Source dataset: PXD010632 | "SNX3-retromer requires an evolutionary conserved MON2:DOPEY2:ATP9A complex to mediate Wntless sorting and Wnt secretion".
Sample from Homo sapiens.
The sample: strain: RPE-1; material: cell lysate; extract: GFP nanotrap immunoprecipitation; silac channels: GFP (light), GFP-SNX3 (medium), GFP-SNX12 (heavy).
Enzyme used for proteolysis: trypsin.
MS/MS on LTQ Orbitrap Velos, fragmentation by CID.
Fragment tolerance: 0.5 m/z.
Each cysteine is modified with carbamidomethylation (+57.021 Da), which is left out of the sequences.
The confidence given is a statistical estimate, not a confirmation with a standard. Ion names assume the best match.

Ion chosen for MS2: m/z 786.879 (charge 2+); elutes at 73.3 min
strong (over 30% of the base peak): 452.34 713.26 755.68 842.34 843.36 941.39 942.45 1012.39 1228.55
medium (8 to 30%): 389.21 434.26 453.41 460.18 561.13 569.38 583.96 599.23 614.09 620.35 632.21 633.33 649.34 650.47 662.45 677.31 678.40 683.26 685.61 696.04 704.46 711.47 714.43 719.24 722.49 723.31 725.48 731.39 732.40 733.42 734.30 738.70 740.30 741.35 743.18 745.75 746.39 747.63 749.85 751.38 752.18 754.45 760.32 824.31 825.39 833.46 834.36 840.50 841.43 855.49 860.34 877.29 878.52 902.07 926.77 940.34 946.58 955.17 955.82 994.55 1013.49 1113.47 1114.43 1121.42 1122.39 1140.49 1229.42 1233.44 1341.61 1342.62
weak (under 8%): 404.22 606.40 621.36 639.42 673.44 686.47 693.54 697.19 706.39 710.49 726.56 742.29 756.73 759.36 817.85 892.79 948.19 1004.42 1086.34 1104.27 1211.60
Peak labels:
842.34: y_7
941.39: y_8
713.26: y_6
1012.39: y_9
843.36: y_7 isotope
452.34: y_4
1228.55: y_11
942.45: y_8 isotope
1121.42: b_10
714.43: y_6 isotope
1013.49: y_9 isotope
1341.61: y_12
751.38: y_13++
1113.47: y_10
632.21: b_6
860.34: b_8
1114.43: y_10 isotope
599.23: y_5
1229.42: y_11 isotope
561.13: b_5
1122.39: b_10 isotope
434.26: y_4-H2O
824.31: y_7-H2O
1342.62: y_12 isotope
453.41: y_4 isotope
633.33: b_6 isotope
460.18: b_4
1211.60: y_11-NH3
1104.27: b_10-NH3
ID: ACLDTAVENM[+15.9949]PSLK[+8.0142] [99%]
PTMs: oxidation on M10 and a heavy SILAC label on K14
Molecular formula: C58[13C]6H109N15[15N]2O24S2
Calculated mass: 1571.7415 Da
Explained intensity: 49%
Cleavages seen: 10 of 13
Precursor neutral mass: 1571.743 Da
Order not fixed by the main ion series: P11-K14